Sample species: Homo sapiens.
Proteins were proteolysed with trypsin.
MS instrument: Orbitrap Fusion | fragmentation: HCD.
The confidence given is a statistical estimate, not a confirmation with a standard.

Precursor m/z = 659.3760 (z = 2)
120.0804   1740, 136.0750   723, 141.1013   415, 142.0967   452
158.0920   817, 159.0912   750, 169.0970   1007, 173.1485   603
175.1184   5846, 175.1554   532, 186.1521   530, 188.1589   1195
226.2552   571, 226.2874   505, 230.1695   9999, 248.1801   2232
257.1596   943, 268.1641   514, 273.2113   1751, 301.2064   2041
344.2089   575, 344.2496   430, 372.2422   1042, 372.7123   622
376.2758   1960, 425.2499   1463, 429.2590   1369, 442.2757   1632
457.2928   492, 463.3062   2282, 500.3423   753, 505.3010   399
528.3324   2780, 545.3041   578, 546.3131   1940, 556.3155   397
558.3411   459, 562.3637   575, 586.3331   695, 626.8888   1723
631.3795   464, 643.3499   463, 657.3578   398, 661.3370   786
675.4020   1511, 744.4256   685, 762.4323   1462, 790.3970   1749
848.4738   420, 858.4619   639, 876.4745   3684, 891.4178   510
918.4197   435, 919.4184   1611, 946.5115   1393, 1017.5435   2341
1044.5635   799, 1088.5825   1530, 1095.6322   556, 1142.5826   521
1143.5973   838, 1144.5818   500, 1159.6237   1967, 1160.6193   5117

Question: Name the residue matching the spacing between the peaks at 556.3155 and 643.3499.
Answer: The gap is 87.0344, which matches serine (S), residue mass 87.0320.

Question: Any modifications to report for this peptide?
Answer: Yes. Modification list: a TMT 6/10/11-plex tag on the N-terminus.

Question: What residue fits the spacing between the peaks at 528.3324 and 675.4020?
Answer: The gap equals 147.0696 and corresponds to phenylalanine (F), which has a residue mass of 147.0684.

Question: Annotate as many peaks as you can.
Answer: y1 at 175.1184, y4 at 442.2757, y5 at 556.3155, y6 at 643.3499, y9 at 946.5115, y10 at 1017.5435, b1 at 301.2064, b2 at 372.2422, b4 at 528.3324, b5 at 675.4020, b6 at 762.4323, b7 at 876.4745, b9 at 1044.5635, y1-NH3 at 158.0920, y2-NH3 at 257.1596, y4-NH3 at 425.2499, b6-H2O at 744.4256, b7-H2O at 858.4619, a1 at 273.2113, a2 at 344.2496, a7 at 848.4738, internal-PA-CO at 141.1013, internal-PA at 169.0970, internal-PAV at 268.1641, F immonium at 120.0804, tag ion at 230.1695

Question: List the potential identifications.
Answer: [+229.1629]-AAGVFSNPAVR
Match confidence: almost certain
Other possibilities: none

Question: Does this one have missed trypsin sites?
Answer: Count: 0.

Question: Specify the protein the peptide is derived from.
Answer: Secretory carrier-associated membrane protein 3 (SCAMP3, O14828), residues 319 to 329.

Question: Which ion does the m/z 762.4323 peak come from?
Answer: The ion at m/z 762.4323 is b6, corresponding to the first 6 residues (AAGVFS), charge 1+.